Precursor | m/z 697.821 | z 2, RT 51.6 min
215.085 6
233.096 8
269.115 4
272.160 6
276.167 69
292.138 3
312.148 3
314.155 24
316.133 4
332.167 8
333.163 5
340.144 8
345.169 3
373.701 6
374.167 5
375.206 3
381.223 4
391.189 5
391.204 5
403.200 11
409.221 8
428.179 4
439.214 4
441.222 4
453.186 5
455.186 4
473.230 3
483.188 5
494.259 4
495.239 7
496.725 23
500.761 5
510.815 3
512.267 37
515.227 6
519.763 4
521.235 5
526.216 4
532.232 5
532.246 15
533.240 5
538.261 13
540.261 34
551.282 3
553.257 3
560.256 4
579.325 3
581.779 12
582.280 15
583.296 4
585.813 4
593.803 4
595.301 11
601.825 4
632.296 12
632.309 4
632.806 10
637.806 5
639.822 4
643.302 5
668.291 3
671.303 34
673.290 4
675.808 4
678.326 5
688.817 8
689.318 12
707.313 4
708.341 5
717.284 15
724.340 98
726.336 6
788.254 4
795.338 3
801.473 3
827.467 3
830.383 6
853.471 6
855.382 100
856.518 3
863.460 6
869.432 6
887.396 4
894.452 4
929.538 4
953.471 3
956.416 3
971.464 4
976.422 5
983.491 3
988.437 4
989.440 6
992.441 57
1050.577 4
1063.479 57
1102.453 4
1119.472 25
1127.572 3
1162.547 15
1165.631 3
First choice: MTVAHMWFDTR (confident)
Modified residues: none; Theoretical neutral mass: 1393.6271 Da; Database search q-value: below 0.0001
Peak annotations: 215.085 (b2-18), 233.096 (b2), 272.160 (int. TVA), 276.167 (y2), 314.155 (b3-18), 332.167 (b3), 340.144 (int. AHM), 374.167 (y3-17), 375.206 (a4), 391.189 (y3), 403.200 (b4), 409.221 (int. TVAH), 439.214 (int. VAHM), 455.186 (int. HMW), 496.725 (y7(2+)), 512.267 (a5), 521.235 (y4-17), 532.246 (y8(2+)), 538.261 (y4), 540.261 (b5), 581.779 (y9(2+)), 582.280 (y9(2+)+i), 632.296 (y10(2+)), 643.302 (a6), 671.303 (b6), 688.817 (precursor-18(2+)), 689.318 (precursor-17(2+)), 707.313 (y5-17), 724.340 (y5), 855.382 (y6), 992.441 (y7), 1063.479 (y8), 1119.472 (b9), 1162.547 (y9)

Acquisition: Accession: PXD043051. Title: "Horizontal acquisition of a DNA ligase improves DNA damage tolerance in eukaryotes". Species sampled: Adineta vaga. The sample: material: whole animal soluble protein extract. The digesting enzyme was trypsin. The mass spectrometer used for acquisition was timsTOF Pro.